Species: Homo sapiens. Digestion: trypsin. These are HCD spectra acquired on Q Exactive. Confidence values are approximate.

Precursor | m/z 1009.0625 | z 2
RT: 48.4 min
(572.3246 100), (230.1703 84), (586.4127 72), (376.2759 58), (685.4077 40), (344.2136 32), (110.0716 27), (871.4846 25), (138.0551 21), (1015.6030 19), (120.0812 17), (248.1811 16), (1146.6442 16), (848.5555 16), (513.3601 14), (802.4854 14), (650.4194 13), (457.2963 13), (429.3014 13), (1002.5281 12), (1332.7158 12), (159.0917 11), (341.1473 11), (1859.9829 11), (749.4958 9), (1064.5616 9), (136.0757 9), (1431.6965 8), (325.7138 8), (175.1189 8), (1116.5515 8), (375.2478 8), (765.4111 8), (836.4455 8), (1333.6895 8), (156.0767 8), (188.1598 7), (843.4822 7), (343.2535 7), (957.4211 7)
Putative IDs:
* (tmt)-NIDIWMGGVSEPLK(tmt)	99%
PTMs: a TMT 6/10/11-plex tag on the N-terminus and a TMT 6/10/11-plex tag on K14 | Chemical formula: C86[13C]8H151N19[15N]2O25S | Theoretical neutral mass: 2016.1120 Da | Matched intensity: 66% | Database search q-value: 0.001 | Measured neutral mass: 2016.110 Da | Termini: one end was not made by the enzyme
Ion assignments: 159.0917 immonium W, 230.1703 cleaved tag, 344.2136 b1, 376.2759 y1, 429.3014 a2, 457.2963 b2, 572.3246 b3, 586.4127 y3, 685.4077 b4, 802.4854 y5, 871.4846 b5, 1002.5281 b6, 1015.6030 y8, 1146.6442 y9, 1332.7158 y10